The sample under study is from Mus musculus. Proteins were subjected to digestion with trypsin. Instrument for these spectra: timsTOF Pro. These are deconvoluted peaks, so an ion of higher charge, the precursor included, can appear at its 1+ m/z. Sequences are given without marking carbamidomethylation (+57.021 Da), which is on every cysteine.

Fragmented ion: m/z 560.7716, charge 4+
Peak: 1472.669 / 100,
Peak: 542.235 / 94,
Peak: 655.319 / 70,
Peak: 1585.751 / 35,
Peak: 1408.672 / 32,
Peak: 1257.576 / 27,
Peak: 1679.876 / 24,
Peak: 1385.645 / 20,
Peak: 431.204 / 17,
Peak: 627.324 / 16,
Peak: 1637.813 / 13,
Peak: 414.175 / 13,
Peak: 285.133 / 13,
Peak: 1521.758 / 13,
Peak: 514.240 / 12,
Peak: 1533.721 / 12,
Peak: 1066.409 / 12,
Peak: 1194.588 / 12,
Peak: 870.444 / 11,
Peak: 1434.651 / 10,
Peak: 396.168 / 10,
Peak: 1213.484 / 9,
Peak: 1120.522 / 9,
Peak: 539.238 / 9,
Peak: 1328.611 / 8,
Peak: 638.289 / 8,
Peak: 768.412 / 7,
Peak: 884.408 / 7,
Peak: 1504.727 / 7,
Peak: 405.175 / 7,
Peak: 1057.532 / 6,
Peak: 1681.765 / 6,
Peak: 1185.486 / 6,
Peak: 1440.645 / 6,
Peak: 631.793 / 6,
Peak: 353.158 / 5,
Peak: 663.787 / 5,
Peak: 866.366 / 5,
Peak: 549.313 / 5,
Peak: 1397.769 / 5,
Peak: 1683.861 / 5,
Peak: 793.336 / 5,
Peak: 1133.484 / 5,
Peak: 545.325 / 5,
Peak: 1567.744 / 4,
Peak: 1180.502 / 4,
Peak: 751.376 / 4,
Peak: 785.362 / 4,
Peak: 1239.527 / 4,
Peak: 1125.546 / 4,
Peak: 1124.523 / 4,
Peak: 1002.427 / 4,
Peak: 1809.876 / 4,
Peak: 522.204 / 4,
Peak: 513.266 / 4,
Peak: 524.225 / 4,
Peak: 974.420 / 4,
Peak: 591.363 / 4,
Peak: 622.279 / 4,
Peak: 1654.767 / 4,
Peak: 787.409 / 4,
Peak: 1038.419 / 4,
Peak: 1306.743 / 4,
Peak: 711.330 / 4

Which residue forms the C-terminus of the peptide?
Lysine, i.e. K.

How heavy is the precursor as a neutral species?
2239.057 Da, i.e. (m/z − 1.00728) × 4.

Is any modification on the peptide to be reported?
Yes. On the peptide: oxidation on M12.

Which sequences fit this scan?
HFEQLLSGAHWM[Oxidation]DQHFLK
Probability: 98%

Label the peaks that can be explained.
{"285.133": "b2", "353.158": "int. SGAH", "396.168": "b3-H2O", "405.175": "int. FEQ", "414.175": "b3", "514.240": "a4", "524.225": "b4-H2O", "542.235": "b4", "627.324": "a5", "638.289": "b5-NH3", "655.319": "b5", "751.376": "b6-NH3", "768.412": "b6", "787.409": "y6", "870.444": "y7-CH4SO", "1120.522": "y8", "1257.576": "y9", "1328.611": "y10", "1385.645": "y11", "1408.672": "y12-CH4SO", "1472.669": "y12", "1521.758": "y13-CH4SO", "1567.744": "y13-H2O", "1585.751": "y13", "1809.876": "y15-NH3"}

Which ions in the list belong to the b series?
b2, b3, b4, b5 and b6.

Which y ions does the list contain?
y6, y8, y9, y10, y11, y12 and y13.

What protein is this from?
Glucose-6-phosphate isomerase (Gpi, P06745), residues 292 to 309; number of other genes with the same peptide: 1.